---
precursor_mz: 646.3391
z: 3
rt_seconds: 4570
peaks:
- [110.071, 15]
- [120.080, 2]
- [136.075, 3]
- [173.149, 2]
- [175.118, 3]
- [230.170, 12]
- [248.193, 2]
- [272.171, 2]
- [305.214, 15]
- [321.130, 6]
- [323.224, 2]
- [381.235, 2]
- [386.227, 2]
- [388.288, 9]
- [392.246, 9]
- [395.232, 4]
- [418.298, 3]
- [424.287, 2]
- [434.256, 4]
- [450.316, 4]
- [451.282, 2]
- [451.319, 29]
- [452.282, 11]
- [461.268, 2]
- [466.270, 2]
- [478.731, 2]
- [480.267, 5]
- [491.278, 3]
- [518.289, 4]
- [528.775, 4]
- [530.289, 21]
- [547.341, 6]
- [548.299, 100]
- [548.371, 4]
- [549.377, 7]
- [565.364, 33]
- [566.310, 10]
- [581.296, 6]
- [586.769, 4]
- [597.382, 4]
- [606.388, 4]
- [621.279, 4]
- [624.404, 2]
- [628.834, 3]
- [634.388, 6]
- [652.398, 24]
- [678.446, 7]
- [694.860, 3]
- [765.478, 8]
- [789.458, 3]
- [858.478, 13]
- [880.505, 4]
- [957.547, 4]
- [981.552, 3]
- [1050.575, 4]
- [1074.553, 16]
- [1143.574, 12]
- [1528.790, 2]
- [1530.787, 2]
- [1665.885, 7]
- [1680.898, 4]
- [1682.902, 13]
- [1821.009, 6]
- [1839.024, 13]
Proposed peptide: [TMTpro]-FLSHS[Phospho]TDSLNK[TMTpro]
Confidence: 98%
Close rivals: nothing close
Modifications: a TMTpro tag on the N-terminus, phosphorylation on S5 and a TMTpro tag on K11
Monoisotopic mass: 1935.9952 Da
Precursor error: +0.1 ppm
Share of listed intensity explained: 43%
Cleavages seen: 9 of 10
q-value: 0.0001
From protein: A-kinase anchor protein 13 (Akap13, E9Q394)
Protein positions: 1888-1898
Measured neutral mass: 1935.995 Da
Residues the ladder does not order: L9-N10
Fragment matches: {"imm(H)": 110.071, "imm(F)": 120.080, "intact tag": 305.214, "b4-H2O^2": 386.227, "b4^2": 395.232, "a1": 424.287, "y1": 451.319, "b1": 452.282, "b5^2": 478.731, "b6-H3PO4^2": 480.267, "y6^2": 491.278, "b2": 565.364, "b8-H3PO4^2": 581.296, "b7^2": 586.769, "b8-H2O^2": 621.279, "a3": 624.404, "b3-H2O": 634.388, "b3": 652.398, "y3": 678.446, "b10-H3PO4^2": 694.860, "y4": 765.478, "b4": 789.458, "b5-H3PO4": 858.478, "y5": 880.505, "y6": 981.552, "y7-H3PO4": 1050.575, "b7-H3PO4": 1074.553}

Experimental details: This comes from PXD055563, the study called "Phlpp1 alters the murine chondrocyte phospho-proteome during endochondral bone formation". Biological source: Mus musculus. Digestion: trypsin. Note that the instrument was Orbitrap Fusion Lumos.